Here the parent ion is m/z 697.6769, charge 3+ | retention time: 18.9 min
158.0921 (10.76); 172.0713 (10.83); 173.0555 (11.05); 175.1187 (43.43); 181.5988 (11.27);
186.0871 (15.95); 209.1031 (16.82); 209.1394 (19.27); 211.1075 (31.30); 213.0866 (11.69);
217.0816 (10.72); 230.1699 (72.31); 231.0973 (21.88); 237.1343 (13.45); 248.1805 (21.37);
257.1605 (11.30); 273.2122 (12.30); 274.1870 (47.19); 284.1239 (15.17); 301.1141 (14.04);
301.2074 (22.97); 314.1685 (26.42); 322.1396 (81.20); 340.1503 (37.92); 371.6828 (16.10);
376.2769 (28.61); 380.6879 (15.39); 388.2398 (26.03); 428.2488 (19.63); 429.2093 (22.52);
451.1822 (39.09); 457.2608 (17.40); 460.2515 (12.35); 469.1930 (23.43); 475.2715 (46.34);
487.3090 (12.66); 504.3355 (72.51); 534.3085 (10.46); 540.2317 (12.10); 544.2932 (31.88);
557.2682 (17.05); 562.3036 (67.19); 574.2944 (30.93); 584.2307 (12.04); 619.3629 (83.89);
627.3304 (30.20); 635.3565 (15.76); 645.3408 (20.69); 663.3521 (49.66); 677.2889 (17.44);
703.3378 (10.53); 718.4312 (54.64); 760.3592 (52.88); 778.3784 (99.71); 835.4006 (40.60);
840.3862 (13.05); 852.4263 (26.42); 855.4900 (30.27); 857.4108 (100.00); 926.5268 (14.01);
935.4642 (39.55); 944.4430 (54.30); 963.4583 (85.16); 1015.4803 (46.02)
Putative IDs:
1) [+229.1629]-ASSSTDGQLASPGENGEVR [99%]
Monoisotopic mass: 2090.0079 Da | Precursor error: +0.5 ppm | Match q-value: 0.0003 | Taxon: Rattus norvegicus | Precursor neutral mass: 2090.009 Da | Order not fixed by the main ion series: G16-E17
What each peak is:
mz,ion
158.0921,y1-NH3
172.0713,int NG
173.0555,int DG
175.1187,y1
186.0871,int GQ
217.0816,int TD
230.1699,whole tag
257.1605,y2-NH3
273.2122,a1
274.1870,y2
284.1239,int PGE
301.1141,int DGQ
301.2074,b1
388.2398,b2
429.2093,y8++
457.2608,b3-H2O
460.2515,y4
475.2715,b3
534.3085,a4
544.2932,b4-H2O
557.2682,y5-NH3
562.3036,b4
574.2944,y5
584.2307,int PGENGE
635.3565,a5
645.3408,b5-H2O
663.3521,b5
703.3378,y6
760.3592,y7
778.3784,b6
835.4006,b7
840.3862,y8-NH3
857.4108,y8
935.4642,a8
944.4430,y9
963.4583,b8
1015.4803,y10

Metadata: Source organism: Rattus norvegicus. Proteolytic enzyme: trypsin. The peptide ions were fragmented by HCD; the mass spectrometer was Orbitrap Fusion.